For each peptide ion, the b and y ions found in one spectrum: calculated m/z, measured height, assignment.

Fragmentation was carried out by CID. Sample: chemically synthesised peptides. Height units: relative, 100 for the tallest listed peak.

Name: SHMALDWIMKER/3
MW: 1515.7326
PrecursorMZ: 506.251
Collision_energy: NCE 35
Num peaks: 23
175.119 2 y1
225.098 16 b2
282.152 4 y4^2+
304.162 3 y2
338.694 3 y5^2+
356.139 8 b3
421.187 3 b7^2+
427.176 3 b4
432.257 53 y3
477.729 19 b8^2+
540.260 2 b5
545.789 7 y8^2+
563.297 26 y4
581.308 17 y9^2+
607.296 2 b10^2+
646.828 100 y10^2+
655.287 17 b6
671.818 3 b11^2+
676.381 5 y5
841.366 8 b7
862.460 2 y6
954.450 3 b8
977.487 1 y7

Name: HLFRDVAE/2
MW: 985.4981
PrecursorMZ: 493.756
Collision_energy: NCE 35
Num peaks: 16
148.060 4 y1
219.098 14 y2
251.150 47 b2
318.166 3 y3
335.177 25 b5^2+
384.711 30 b6^2+
398.219 12 b3
420.230 77 b7^2+
433.193 3 y4
554.320 1 b4
589.294 13 y5
669.347 8 b5
736.362 100 y6
768.415 26 b6
839.452 17 b7
849.446 26 y7

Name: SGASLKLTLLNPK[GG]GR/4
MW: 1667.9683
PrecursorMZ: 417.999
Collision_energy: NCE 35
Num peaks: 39
145.061 9 b2
158.764 1 y3^3+
175.119 4 y1
191.115 3 y4^3+
216.098 6 b3
229.130 3 y5^3+
232.140 23 y2
272.658 2 b6^2+
286.169 100 y4^2+
303.130 5 b4
304.519 2 y7^3+
329.200 7 b7^2+
338.201 4 y8^3+
343.191 18 y5^2+
375.896 6 y9^3+
379.724 12 b8^2+
399.733 33 y6^2+
436.266 12 b9^2+
456.275 18 y7^2+
474.278 13 y3
479.952 15 b13^3+
485.300 32 y12^3+
492.808 9 b10^2+
506.799 9 y8^2+
508.979 42 y13^3+
527.986 25 y14^3+
544.309 5 b6
549.830 6 b11^2+
563.341 4 y9^2+
571.331 39 y4
598.356 3 b12^2+
627.388 3 y10^2+
657.393 3 b7
683.930 3 y11^2+
685.374 8 y5
727.446 4 y12^2+
758.441 5 b8
871.525 9 b9
984.609 2 b10

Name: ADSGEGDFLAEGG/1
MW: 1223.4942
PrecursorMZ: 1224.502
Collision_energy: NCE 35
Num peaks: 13
446.225 3 y5
593.293 7 y6
632.216 3 b7
708.320 2 y7
765.341 5 y8
779.284 13 b8
892.368 42 b9
894.384 3 y9
951.405 5 y10
963.405 52 b10
1038.438 11 y11
1092.448 100 b11
1149.469 23 b12

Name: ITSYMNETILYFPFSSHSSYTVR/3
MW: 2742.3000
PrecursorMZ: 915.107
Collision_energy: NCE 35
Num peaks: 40
375.235 3 y3
425.214 3 y7^2+
465.234 3 b4
512.246 6 y9^2+
538.298 4 y4
585.781 1 y10^2+
596.275 4 b5
625.330 6 y5
634.307 39 y11^2+
707.841 71 y12^2+
710.318 64 b6
712.362 18 y6
789.373 65 y13^2+
839.360 11 b7
845.915 88 y14^2+
849.421 12 y7
902.457 44 y15^2+
936.453 6 y8
940.408 3 b8
952.981 75 y16^2+
1016.480 3 b17^2+
1017.502 35 y17^2+
1023.485 6 y9
1053.492 6 b9
1059.996 4 b18^2+
1074.523 100 y18^2+
1103.512 4 b19^2+
1140.044 96 y19^2+
1166.576 8 b10
1170.554 3 y10
1185.043 1 b20^2+
1221.575 49 y20^2+
1265.091 100 y21^2+
1267.607 21 y11
1285.101 6 b22^2+
1315.615 15 y22^2+
1329.640 7 b11
1414.675 11 y12
1476.708 3 b12
1577.738 3 y13

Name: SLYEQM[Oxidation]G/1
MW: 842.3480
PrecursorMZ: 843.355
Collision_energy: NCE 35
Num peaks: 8
351.133 27 y3
364.187 9 b3
480.176 13 y4
493.229 17 b4
621.288 56 b5
643.239 94 y5
756.323 1 y6
768.323 100 b6

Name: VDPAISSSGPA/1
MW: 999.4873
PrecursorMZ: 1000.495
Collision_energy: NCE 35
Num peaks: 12
331.161 1 y4
383.193 1 b4
418.193 2 y5
496.277 7 b5
505.225 17 y6
583.309 12 b6
618.309 9 y7
670.341 16 b7
757.373 46 b8
786.399 62 y9
814.394 100 b9
911.447 4 b10